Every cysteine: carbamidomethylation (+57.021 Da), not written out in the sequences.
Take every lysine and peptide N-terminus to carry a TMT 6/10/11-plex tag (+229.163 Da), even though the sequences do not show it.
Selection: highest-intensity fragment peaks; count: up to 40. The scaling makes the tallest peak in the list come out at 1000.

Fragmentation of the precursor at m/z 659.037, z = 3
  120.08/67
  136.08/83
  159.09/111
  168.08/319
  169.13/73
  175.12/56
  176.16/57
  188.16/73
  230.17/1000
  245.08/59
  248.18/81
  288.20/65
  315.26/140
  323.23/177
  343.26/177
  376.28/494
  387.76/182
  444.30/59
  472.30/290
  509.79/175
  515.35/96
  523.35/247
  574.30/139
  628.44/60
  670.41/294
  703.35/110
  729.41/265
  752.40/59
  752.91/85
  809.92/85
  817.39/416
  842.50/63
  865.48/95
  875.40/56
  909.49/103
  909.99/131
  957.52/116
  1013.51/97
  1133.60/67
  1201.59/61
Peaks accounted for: 159.09 immonium W, 230.17 cleaved tag, 245.08 DE internal, 315.26 a(1), 323.23 y(3)^2+, 343.26 b(1), 376.28 y(1), 387.76 y(4)^2+, 444.30 a(2), 472.30 b(2), 509.79 y(6)^2+, 515.35 y(2)-17, 628.44 y(3)-17, 729.41 b(4), 752.40 y(10)^2+, 752.91 y(10)^2+ M+1, 842.50 b(5), 957.52 b(6), 1133.60 y(7), 1201.59 b(8)
Candidate: LEWAIDEDELRK, firm
Modifications: only the fixed ones
Formula: C83[13C]8H145N19[15N]2O27
Intensity explained: 59%
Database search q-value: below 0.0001
Species: Mus musculus
Neutral mass: 1974.089 Da
Residues whose order the peaks leave open: W3-A4, E7-D8, L10-R11

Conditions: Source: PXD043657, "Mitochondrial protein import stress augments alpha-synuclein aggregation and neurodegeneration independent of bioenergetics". Sampled organism(s): Mus musculus. The peptides come from proteins digested with trypsin. Data were collected on Orbitrap Fusion Lumos.